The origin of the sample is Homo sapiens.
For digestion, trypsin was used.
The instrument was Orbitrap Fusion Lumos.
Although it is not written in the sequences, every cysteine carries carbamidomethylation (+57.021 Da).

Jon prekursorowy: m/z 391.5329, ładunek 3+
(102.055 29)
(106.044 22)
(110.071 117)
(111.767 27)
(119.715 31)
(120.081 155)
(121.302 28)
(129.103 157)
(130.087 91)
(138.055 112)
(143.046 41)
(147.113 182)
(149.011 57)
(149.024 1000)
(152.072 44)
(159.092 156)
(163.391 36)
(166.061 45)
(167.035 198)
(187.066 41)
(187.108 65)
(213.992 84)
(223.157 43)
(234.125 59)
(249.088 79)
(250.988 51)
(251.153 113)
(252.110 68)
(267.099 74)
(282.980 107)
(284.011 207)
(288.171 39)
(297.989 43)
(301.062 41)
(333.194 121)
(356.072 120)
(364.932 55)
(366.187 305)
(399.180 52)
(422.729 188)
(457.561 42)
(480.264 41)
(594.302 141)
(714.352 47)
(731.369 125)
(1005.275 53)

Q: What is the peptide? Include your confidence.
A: NDVLHNFWK
Assignment confidence: very high, 99%
Alternatives: -

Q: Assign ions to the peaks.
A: 147.113 y1, 333.194 y2, 480.264 y3, 594.302 y4, 731.369 y5, 366.187 y5^2, 422.729 y6^2, 129.103 y1-H2O, 130.087 y1-NH3, 714.352 y5-NH3, 399.180 internal HNF, 110.071 Imm-H, 120.081 Imm-F, 159.092 Imm-W

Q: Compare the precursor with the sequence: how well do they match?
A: The error is -0.5 ppm, given a calculated m/z of 391.5331.

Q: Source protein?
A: TATA box-binding protein-associated factor RNA polymerase I subunit B (TAF1B, Q53T94), residues 102 to 110.

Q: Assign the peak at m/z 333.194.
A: The signal at m/z 333.194 is annotated y2: the last 2 residues (WK), charge 1+.

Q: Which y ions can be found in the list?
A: y1, y2, y3, y4, y5 and y6.